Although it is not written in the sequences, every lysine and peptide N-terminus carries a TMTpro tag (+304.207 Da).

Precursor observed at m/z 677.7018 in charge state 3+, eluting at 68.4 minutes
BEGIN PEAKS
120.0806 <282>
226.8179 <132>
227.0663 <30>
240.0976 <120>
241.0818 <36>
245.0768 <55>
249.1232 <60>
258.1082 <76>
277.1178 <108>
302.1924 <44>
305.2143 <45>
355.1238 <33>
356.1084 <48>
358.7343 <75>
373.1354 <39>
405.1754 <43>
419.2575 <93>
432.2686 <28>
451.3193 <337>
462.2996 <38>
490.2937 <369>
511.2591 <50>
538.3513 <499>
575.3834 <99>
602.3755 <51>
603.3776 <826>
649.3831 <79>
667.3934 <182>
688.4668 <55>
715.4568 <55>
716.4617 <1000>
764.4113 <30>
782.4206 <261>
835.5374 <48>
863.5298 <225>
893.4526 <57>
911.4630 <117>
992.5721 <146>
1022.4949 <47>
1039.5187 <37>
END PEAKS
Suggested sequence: NALLFEQEDESK
Confidence: 0.99
Chemical formula: C77[13C]14H145N17[15N]4O30
Monoisotopic mass: 2030.0817 Da
Error: +0.9 ppm
Explained intensity: 92%
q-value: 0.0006
Precursor neutral mass: 2030.084 Da
Residues whose order the peaks leave open: none
What each peak is: b4 at 716.46, b3 at 603.38, y2 at 538.35, b2 at 490.29, y1 at 451.32, imm(F) at 120.08, y4 at 782.42, b5 at 863.53, y3 at 667.39, b6 at 992.57, int(EQ-H2O) at 240.10, y5 at 911.46, int(FE) at 277.12, a3 at 575.38, b1 at 419.26, y3-H2O at 649.38, int(EQ) at 258.11, int(FE-CO) at 249.12, y5-H2O at 893.45, a4 at 688.47, int(ED) at 245.08, y6-H2O++ at 511.26, a5 at 835.54, y6-NH3 at 1022.49, tag ion at 305.21, int(FEQ) at 405.18, int(QED) at 373.14, a2 at 462.30, y6 at 1039.52, int(QED-H2O) at 355.12, int(ED-H2O) at 227.07, y4-H2O at 764.41

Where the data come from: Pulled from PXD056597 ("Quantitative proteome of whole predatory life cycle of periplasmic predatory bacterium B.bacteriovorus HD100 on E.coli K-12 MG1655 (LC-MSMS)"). The sample comes from Bdellovibrio bacteriovorus HD100. The sample: strain: HD100 and K-12 MG1655; material: cell pellet; genotype: wild type; medium: Ca/HEPES buffer. Proteins were digested with trypsin. Data acquired on Orbitrap Fusion Lumos.